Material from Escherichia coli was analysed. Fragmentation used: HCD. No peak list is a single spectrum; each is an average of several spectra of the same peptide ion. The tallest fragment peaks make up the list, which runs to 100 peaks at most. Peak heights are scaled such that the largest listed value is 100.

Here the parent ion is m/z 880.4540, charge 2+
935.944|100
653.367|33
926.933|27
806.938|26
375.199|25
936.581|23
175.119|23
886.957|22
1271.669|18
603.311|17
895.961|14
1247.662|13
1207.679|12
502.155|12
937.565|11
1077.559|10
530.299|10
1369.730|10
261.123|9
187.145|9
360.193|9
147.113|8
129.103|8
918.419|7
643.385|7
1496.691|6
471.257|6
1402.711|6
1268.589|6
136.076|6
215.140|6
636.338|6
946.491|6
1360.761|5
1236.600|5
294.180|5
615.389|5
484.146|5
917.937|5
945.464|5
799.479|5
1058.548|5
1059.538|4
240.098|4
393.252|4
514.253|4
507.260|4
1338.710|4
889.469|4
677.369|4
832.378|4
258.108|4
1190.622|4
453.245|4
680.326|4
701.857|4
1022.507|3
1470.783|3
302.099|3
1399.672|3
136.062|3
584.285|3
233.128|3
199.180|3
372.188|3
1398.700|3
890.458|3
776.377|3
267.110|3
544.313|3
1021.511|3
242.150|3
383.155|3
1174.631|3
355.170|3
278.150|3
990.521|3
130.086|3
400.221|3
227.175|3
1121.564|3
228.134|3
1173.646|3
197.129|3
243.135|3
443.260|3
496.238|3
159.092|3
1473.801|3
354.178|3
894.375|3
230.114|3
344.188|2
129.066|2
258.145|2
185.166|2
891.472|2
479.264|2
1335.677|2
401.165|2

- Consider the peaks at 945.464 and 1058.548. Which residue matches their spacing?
  Here the gap is 113.084, a match for leucine or isoleucine (L/I) with its residue mass of 113.084.

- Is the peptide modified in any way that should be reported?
  Yes, record oxidation on M1.

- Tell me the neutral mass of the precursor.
  1758.893 Da, where the mass equals 2 times (m/z − 1.00728).

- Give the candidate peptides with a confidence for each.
  M(+15.99)SRPTIIINDLDAER (confidence 99%)

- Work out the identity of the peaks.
  - y1 +R, 175.119
- y3 +AE, 375.199
- y5 +LD, 603.311
- y7 +ND, 832.378
- y8 +I, 945.464
- y9 +I, 1058.548
- y12 +PTI, 1369.730
- y14++ +SR, 806.938
- y9 M+1, 1059.538

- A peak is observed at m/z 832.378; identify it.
  m/z 832.378, ion y7, the last 7 residues (NDLDAER), charge 1+.

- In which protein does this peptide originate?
  Regulator of nucleoside diphosphate kinase (rnk, P0AFW4), residues 1 to 15.

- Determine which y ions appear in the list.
  y1, y3, y5, y7, y8, y9, y12 and y14.